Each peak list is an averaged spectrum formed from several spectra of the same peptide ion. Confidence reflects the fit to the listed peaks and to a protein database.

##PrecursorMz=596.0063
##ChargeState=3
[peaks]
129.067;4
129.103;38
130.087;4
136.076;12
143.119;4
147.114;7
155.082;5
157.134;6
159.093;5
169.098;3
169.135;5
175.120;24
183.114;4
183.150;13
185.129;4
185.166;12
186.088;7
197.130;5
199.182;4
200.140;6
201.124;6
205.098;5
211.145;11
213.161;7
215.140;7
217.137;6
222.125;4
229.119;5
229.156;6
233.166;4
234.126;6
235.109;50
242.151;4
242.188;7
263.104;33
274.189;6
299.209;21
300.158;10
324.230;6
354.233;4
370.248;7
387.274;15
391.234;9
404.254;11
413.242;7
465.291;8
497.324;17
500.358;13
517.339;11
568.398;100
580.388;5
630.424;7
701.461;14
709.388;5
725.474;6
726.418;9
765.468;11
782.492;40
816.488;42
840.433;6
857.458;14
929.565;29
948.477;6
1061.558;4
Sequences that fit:
1) IKQLENMFGQPLLVR (confident)
Modified residues: none
Formula: C81H136N22O21S
Monoisotopic mass: 1784.9971 Da
Backbone bonds with an ion: 11 of 14
Protein match: HTH-type transcriptional regulator ArgP (argP, P0A8S1)
Organism: Escherichia coli
Matched peaks:
  175.12 y1
  274.19 y2
  387.27 y3
  500.36 y4
  299.21 y5^2
  725.47 y6
  782.49 y7
  929.57 y8
  242.19 b2
  370.25 b3
  726.42 b6
  857.46 b7
  1061.56 b9
  580.39 y5-17
  765.47 y7-17
  233.17 b4-18^2
  709.39 b6-17
  840.43 b7-17
  324.23 internal-PLL

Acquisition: The sample under study is from Escherichia coli. Fragmentation by HCD.